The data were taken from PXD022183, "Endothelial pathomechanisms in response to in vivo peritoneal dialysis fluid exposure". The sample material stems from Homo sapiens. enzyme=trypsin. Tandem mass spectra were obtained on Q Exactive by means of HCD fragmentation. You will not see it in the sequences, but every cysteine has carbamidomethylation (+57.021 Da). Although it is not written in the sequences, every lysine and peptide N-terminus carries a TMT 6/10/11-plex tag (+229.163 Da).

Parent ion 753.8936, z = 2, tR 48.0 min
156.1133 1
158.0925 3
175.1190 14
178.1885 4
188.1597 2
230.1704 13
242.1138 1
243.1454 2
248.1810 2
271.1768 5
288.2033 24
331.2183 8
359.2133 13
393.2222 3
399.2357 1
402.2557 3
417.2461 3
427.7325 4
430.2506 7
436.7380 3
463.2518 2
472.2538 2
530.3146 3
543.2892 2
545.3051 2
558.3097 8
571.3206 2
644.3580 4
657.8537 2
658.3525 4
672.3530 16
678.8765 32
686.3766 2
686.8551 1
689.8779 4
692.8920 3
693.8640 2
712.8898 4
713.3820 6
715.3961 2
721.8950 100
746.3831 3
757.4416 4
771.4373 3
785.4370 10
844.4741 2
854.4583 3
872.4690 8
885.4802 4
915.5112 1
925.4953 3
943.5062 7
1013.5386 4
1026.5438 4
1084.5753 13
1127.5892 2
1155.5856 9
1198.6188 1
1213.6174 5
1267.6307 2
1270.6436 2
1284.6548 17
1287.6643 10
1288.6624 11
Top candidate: EAQNLSAM(ox)EIR (confidence 99%)
Mods: oxidation on M8
Monoisotopic mass: 1505.7711 Da
Precursor error: +1.0 ppm
Share of listed intensity explained: 69%
From protein: Isoleucine--tRNA ligase, mitochondrial (IARS2, Q9NSE4)
Order taken from the database: none
Marked peaks:
158.0925	y1-NH3
175.1190	y1
230.1704	whole tag
271.1768	y2-NH3
288.2033	y2
331.2183	a1
359.2133	b1
399.2357	y3-H2O
402.2557	a2
417.2461	y3
430.2506	b2
530.3146	a3
558.3097	b3
571.3206	y5-CH4SO
644.3580	a4
658.3525	y6-CH4SO
672.3530	b4
721.8950	prec-CH4SO 2+
757.4416	a5
771.4373	y7-CH4SO
785.4370	b5
844.4741	a6
854.4583	b6-H2O
872.4690	b6
885.4802	y8-CH4SO
915.5112	a7
925.4953	b7-H2O
943.5062	b7
1013.5386	y9-CH4SO
1026.5438	b8-CH4SO
1084.5753	y10-CH4SO
1155.5856	b9-CH4SO